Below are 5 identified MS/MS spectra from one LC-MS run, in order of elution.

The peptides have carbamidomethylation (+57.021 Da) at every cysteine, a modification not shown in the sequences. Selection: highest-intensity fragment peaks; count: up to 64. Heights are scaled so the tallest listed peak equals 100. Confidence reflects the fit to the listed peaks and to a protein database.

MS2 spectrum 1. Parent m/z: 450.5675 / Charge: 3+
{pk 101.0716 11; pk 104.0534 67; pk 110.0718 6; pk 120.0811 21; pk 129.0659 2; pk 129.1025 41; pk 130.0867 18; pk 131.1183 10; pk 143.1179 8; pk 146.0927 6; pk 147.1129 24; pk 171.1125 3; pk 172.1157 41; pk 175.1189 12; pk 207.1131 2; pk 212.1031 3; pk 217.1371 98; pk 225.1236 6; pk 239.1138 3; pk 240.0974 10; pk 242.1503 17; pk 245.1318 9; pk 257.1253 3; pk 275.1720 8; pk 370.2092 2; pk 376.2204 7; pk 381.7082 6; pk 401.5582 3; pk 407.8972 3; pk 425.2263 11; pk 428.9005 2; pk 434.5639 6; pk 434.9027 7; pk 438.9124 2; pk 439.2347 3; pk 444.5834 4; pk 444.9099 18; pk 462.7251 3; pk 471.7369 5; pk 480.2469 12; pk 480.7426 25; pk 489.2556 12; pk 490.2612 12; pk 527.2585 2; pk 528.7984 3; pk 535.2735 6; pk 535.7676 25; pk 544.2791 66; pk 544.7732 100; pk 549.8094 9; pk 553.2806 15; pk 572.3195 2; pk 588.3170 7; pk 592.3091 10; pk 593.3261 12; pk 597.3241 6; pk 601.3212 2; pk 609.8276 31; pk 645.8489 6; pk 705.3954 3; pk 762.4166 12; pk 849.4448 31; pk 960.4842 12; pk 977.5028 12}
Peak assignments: 147.11 -> y1, 275.17 -> y3, 376.22 -> y4, 490.26 -> y5, 705.40 -> y7, 762.42 -> y8, 381.71 -> y8²⁺, 849.44 -> y9, 425.23 -> y9²⁺, 977.50 -> y10, 489.26 -> y10²⁺, 553.28 -> y11²⁺, 609.83 -> y12²⁺, 245.13 -> b2, 129.10 -> y1-H2O, 130.09 -> y1-NH3, 960.48 -> y10-NH3, 480.25 -> y10-H2O²⁺, 480.74 -> y10-NH3²⁺, 544.28 -> y11-H2O²⁺, 544.77 -> y11-NH3²⁺, 217.14 -> a2, 129.07 -> internal GA, 242.15 -> internal LQ, 257.13 -> internal QQ, 370.21 -> internal LQQ, 101.07 -> imm Q, 104.05 -> imm M
Match: MLQQSGSKNTGAK
P(correct): 99%
Precursor error: +2.8 ppm; Taxon: Homo sapiens

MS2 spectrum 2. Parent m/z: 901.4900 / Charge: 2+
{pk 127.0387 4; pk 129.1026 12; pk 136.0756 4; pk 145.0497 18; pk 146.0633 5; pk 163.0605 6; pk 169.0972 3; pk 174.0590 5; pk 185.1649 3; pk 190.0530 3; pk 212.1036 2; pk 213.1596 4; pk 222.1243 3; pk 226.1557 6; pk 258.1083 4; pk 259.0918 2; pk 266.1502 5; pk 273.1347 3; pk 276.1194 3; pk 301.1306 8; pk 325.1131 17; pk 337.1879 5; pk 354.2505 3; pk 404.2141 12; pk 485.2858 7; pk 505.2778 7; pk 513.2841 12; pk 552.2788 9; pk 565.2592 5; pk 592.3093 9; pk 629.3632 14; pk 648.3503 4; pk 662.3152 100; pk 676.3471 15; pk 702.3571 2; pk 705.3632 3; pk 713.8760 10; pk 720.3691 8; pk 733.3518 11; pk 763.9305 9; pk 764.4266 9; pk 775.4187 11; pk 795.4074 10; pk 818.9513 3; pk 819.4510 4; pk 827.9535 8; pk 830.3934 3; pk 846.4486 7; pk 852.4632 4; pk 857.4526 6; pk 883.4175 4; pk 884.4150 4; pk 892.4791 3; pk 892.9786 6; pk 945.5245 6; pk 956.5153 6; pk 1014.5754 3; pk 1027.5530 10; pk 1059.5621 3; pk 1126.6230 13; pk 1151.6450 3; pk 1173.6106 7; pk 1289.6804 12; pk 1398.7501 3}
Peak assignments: 276.12 -> y2, 404.21 -> y3, 629.36 -> y5, 857.45 -> y7, 956.52 -> y8, 1027.55 -> y9, 1126.62 -> y10, 1289.68 -> y11, 713.88 -> y12²⁺, 795.41 -> y13²⁺, 213.16 -> b2, 513.28 -> b4, 676.35 -> b5, 775.42 -> b6, 846.45 -> b7, 945.52 -> b8, 1059.56 -> b9, 1173.61 -> b10, 1398.75 -> b12, 763.93 -> b13²⁺, 827.95 -> b14²⁺, 258.11 -> y2-H2O, 259.09 -> y2-NH3, 505.28 -> y9-H2O²⁺, 705.36 -> y12-NH3²⁺, 818.95 -> b14-H2O²⁺, 819.45 -> b14-NH3²⁺, 185.16 -> a2, 485.29 -> a4, 648.35 -> a5, 892.48 -> precursor-H2O²⁺, 892.98 -> precursor-NH3²⁺, 212.10 -> internal NP, 226.16 -> internal PK, 273.13 -> internal YH-CO, 301.13 -> internal YH, 354.25 -> internal PKK, 136.08 -> imm Y, 764.43 -> b13²⁺ M+1
Match: VLYHYVAVNNPKKQE
P(correct): 99%
Precursor error: +7.3 ppm; Taxon: Homo sapiens

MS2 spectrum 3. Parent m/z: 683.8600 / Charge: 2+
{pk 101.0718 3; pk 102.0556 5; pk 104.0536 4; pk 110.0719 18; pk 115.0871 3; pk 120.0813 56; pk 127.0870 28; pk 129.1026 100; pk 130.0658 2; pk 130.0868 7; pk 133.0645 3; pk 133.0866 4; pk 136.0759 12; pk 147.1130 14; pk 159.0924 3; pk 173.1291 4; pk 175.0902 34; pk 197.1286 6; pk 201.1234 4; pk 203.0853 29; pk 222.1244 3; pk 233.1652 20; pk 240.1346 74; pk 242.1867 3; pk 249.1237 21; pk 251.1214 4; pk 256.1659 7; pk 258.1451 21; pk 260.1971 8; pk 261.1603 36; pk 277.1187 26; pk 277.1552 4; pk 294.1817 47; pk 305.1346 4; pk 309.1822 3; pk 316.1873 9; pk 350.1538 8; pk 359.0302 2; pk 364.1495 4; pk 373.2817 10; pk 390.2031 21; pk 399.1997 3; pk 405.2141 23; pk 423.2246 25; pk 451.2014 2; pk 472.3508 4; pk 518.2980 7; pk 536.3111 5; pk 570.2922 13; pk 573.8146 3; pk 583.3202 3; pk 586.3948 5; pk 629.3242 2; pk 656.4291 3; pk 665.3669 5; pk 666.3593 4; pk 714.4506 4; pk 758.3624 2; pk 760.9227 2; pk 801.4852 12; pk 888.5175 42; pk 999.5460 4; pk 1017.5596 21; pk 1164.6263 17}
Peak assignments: 147.11 -> y1, 260.20 -> y2, 373.28 -> y3, 472.35 -> y4, 586.39 -> y5, 714.45 -> y6, 801.49 -> y7, 888.52 -> y8, 1017.56 -> y9, 1164.63 -> y10, 203.09 -> b2, 350.15 -> b3, 129.10 -> y1-H2O, 130.09 -> y1-NH3, 242.19 -> y2-H2O, 999.55 -> y9-H2O, 573.81 -> y10-H2O²⁺, 175.09 -> a2, 364.15 -> internal FES, 101.07 -> imm Q, 102.06 -> imm E, 104.05 -> imm M, 120.08 -> imm F
Match: AMFESSQNVLLK
P(correct): 99%
Precursor error: +6.7 ppm; Taxon: Homo sapiens

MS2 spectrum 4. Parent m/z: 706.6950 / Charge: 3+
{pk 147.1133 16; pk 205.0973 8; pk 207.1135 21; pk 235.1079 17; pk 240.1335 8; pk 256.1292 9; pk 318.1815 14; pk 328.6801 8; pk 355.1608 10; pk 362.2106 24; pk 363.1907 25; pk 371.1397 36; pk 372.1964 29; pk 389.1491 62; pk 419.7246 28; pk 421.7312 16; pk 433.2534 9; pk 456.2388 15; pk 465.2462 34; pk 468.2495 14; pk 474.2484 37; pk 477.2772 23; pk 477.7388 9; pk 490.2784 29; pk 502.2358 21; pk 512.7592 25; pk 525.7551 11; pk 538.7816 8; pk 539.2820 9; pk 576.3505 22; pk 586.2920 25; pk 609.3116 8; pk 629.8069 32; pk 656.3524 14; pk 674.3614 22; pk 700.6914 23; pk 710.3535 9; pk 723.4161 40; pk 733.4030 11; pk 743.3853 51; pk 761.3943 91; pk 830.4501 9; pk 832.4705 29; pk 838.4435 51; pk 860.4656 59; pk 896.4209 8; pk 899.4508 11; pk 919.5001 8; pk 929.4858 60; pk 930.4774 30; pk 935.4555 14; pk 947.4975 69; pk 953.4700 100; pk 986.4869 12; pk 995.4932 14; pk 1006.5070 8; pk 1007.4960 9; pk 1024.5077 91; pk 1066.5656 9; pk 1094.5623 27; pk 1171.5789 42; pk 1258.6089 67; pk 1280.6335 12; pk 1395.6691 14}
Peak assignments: 147.11 -> y1, 477.28 -> y4, 576.35 -> y5, 723.42 -> y6, 362.21 -> y6²⁺, 838.44 -> y7, 419.72 -> y7²⁺, 953.47 -> y8, 1024.51 -> y9, 512.76 -> y9²⁺, 1171.58 -> y10, 586.29 -> y10²⁺, 1258.61 -> y11, 629.81 -> y11²⁺, 433.25 -> b3, 490.28 -> b4, 674.36 -> b6, 761.39 -> b7, 860.47 -> b8, 947.50 -> b9, 474.25 -> b9²⁺, 1094.56 -> b10, 1280.63 -> b12, 1395.67 -> b13, 899.45 -> b16²⁺, 986.49 -> b18²⁺, 935.46 -> y8-H2O, 1006.51 -> y9-H2O, 656.35 -> b6-H2O, 328.68 -> b6-H2O²⁺, 743.39 -> b7-H2O, 372.20 -> b7-H2O²⁺, 421.73 -> b8-H2O²⁺, 929.49 -> b9-H2O, 930.48 -> b9-NH3, 465.25 -> b9-H2O²⁺, 538.78 -> b10-H2O²⁺, 733.40 -> a7, 832.47 -> a8, 919.50 -> a9, 1066.57 -> a10, 700.69 -> precursor-H2O³⁺, 207.11 -> internal SF-CO, 235.11 -> internal SF, 539.28 -> b10-H2O²⁺ M+1
Match: RLYGPSSVSFADDFVRSSK
P(correct): 99%
Precursor error: +4.2 ppm; Taxon: Homo sapiens

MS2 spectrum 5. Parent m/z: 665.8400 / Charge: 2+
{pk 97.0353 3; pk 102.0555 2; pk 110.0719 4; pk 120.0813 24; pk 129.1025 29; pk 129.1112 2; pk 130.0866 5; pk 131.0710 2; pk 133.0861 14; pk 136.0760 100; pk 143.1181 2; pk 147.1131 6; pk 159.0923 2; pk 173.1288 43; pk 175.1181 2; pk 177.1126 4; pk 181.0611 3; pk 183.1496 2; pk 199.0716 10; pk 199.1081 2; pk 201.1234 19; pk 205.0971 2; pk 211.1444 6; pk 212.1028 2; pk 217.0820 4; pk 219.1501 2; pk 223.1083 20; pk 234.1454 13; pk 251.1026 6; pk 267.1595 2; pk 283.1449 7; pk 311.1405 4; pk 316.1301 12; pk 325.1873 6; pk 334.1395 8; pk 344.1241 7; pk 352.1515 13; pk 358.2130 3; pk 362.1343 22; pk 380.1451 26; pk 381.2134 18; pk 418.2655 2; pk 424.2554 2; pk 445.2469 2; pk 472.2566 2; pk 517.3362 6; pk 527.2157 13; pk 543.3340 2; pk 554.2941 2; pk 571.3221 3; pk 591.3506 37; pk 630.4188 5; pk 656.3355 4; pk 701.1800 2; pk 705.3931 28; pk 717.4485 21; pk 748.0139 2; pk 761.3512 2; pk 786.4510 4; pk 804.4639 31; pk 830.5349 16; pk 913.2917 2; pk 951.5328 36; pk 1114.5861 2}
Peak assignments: 147.11 -> y1, 234.15 -> y2, 381.21 -> y3, 591.35 -> y5, 705.39 -> y6, 804.46 -> y7, 951.53 -> y8, 1114.59 -> y9, 217.08 -> b2, 380.15 -> b3, 527.22 -> b4, 129.10 -> y1-H2O, 130.09 -> y1-NH3, 786.45 -> y7-H2O, 199.07 -> b2-H2O, 362.13 -> b3-H2O, 102.06 -> a1, 352.15 -> a3, 183.15 -> internal PL-CO, 211.14 -> internal PL, 212.10 -> internal NP, 223.11 -> internal SY-CO, 251.10 -> internal SY, 283.14 -> internal YF-CO, 311.14 -> internal YF, 325.19 -> internal NPL, 358.21 -> internal PLF, 424.26 -> internal VNPL, 445.25 -> internal PLFS, 472.26 -> internal NPLF, 120.08 -> imm F, 136.08 -> imm Y
Match: [Acetyl]-SSYFVNPLFSK
P(correct): 99%
Precursor error: +3.7 ppm; Taxon: Homo sapiens

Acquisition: The sample was obtained from Homo sapiens. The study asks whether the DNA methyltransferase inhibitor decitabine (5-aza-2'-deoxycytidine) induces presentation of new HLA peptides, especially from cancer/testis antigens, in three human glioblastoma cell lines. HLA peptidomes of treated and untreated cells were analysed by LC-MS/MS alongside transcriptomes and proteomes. Experimental condition: material: glioblastoma cell line cells. The technique used to fragment the peptides was HCD.